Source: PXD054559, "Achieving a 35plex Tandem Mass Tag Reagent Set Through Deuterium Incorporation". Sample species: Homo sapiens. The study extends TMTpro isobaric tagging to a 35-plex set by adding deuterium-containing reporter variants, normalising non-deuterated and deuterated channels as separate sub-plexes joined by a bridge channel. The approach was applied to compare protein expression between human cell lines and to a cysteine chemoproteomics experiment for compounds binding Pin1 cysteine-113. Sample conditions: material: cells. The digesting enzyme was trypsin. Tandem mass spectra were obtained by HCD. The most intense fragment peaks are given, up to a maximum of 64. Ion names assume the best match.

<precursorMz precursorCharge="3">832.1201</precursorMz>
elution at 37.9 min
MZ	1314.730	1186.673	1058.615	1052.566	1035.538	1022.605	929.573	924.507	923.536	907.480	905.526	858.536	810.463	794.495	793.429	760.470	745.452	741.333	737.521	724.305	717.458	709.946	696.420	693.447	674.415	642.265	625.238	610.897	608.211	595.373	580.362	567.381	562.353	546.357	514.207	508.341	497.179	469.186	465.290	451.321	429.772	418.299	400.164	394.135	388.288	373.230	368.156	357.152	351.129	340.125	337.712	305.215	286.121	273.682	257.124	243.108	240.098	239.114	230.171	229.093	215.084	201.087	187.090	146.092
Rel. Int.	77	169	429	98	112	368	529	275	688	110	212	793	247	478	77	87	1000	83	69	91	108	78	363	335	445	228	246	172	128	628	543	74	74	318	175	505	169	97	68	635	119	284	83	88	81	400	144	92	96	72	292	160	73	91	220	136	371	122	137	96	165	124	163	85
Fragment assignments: internal AE 201.087, internal NN 229.093, internal QN 243.108, internal QQ 257.124, whole tag 305.215, internal QNN 357.152, b1 418.299, y1 451.321, y2 508.341, b2 546.357, y3 595.373, b3 674.415, y4 696.420, a4 717.458, b4 745.452, y5 810.463, b5 858.536, y6-NH3 907.480, y6 924.507, b6 929.573, y7-NH3 1035.538, y7 1052.566, b7 1058.615, b8 1186.673, b9 1314.730
Candidate peptides:
#1 (+304.21)-LQQALAEQQQQNNTSGK(+304.21) [0.99]
Mods: a TMTpro tag on the N-terminus and a TMTpro tag on K17
Error: -1.9 ppm
Cleavages seen: 16 of 16
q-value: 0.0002
From protein: Mediator of RNA polymerase II transcription subunit 31 (MED31, Q9Y3C7)
Protein positions: 115-131
Organism: Homo sapiens
Observed mass: 2493.338 Da
Order not fixed by the main ion series: none